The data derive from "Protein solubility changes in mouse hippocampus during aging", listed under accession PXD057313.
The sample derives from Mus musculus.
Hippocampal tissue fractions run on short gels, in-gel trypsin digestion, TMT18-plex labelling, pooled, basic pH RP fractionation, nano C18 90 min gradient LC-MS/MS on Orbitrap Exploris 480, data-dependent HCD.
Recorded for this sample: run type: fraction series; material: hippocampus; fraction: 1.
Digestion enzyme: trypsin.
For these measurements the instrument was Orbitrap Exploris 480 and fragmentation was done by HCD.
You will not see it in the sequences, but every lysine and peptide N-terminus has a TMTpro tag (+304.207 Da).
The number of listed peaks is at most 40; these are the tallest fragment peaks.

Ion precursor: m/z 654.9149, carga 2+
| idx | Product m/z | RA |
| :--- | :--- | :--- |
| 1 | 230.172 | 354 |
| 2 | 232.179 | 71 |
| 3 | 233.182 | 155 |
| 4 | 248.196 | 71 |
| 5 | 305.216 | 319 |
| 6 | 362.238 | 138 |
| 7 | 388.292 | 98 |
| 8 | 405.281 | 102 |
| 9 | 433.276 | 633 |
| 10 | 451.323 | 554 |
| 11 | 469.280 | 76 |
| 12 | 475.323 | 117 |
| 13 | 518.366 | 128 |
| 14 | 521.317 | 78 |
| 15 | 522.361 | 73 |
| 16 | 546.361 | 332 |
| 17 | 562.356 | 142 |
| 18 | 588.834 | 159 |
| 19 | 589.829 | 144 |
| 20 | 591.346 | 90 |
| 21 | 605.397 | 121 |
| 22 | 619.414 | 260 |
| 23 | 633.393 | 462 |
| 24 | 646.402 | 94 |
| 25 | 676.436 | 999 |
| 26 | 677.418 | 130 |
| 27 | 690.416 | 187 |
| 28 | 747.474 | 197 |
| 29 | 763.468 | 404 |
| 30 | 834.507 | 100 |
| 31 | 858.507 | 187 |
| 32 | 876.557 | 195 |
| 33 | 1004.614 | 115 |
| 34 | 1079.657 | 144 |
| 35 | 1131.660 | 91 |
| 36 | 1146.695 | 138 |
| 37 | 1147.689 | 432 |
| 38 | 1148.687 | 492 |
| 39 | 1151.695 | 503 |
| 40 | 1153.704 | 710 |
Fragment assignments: y1 (451.323), y2 (522.361), y3 (619.414), y4 (747.474), y5 (834.507), b1 (362.238), b2 (475.323), b3 (562.356), b4 (690.416), b6 (858.507), p-NH3 2+ (646.402), intact tag (305.216)
Possible sequences:
  GLSQPAK (0.99)
Modifications: only the fixed ones
Cleavages seen: 6 of 6
Protein: MICAL-like protein 2 (Micall2, Q3TN34)
Location: 134-140